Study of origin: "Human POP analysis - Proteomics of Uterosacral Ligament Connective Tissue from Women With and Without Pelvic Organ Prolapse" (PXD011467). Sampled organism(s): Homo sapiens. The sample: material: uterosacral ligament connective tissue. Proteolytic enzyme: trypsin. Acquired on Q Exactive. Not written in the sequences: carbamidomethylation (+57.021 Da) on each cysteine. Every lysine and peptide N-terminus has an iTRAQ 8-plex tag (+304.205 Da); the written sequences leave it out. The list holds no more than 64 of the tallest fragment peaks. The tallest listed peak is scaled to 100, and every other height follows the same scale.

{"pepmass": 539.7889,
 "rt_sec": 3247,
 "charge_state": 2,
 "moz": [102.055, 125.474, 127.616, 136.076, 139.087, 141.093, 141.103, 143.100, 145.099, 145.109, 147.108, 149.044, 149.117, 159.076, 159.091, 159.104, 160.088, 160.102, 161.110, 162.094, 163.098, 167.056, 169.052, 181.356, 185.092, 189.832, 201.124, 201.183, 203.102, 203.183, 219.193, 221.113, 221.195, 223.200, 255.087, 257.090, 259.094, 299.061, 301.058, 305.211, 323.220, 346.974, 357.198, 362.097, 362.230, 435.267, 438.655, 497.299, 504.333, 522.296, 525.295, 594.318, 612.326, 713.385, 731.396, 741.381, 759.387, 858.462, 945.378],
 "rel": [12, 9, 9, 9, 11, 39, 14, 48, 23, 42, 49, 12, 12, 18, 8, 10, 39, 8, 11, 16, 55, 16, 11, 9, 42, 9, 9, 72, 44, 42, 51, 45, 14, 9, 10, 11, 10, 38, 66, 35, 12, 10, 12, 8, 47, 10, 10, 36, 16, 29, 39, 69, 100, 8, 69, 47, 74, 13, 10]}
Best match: GYSFVTT - good
Modifications: only the fixed ones | Monoisotopic mass: 1077.5649 Da | Precursor error: -1.6 ppm | Share of listed intensity explained: 40% | Cleavages seen: 5 of 6 | Observed mass: 1077.563 Da | Peptide ends: one end was not made by the enzyme | Order taken from the database: none
Annotated peaks: 221.113 -> y2, 362.230 -> b1, 525.295 -> b2, 612.326 -> b3, 759.387 -> b4, 858.462 -> b5, 102.055 -> y1-18, 203.102 -> y2-18, 594.318 -> b3-18, 741.381 -> b4-18, 497.299 -> a2, 731.396 -> a4, 136.076 -> immonium Y, 305.211 -> whole tag